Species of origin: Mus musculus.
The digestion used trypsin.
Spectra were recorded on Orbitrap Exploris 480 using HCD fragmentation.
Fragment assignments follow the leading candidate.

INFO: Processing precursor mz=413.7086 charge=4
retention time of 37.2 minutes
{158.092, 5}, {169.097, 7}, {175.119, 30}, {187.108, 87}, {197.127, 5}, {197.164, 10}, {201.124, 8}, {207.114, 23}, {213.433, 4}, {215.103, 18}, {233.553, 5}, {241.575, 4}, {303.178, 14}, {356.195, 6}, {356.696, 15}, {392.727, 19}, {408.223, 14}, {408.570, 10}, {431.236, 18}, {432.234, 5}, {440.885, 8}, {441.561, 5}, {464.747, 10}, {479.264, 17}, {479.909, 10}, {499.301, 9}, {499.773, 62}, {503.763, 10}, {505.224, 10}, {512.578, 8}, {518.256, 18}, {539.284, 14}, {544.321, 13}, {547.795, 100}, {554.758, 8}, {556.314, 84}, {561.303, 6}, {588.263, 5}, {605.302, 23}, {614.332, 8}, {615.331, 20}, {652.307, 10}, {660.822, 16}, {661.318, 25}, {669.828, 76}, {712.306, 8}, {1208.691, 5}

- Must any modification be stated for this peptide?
  No, nothing to report.

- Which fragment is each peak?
  y1 175.119
y3 303.178
y4 431.236
y5 544.321
y8 2+ 479.264
y9 2+ 547.795
y10 2+ 605.302
y11 2+ 669.828
y12 3+ 479.909
y13 3+ 518.256
b2 215.103
b9 2+ 554.758
y1-NH3 158.092
y9-NH3 2+ 539.284
y11-H2O 2+ 660.822
y11-NH3 2+ 661.318
a2 187.108

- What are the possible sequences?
  - VDVEDHRQELQAGR | confident, 99%

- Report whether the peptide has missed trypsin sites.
  The missed-cleavage count is 1, with no cut after R7.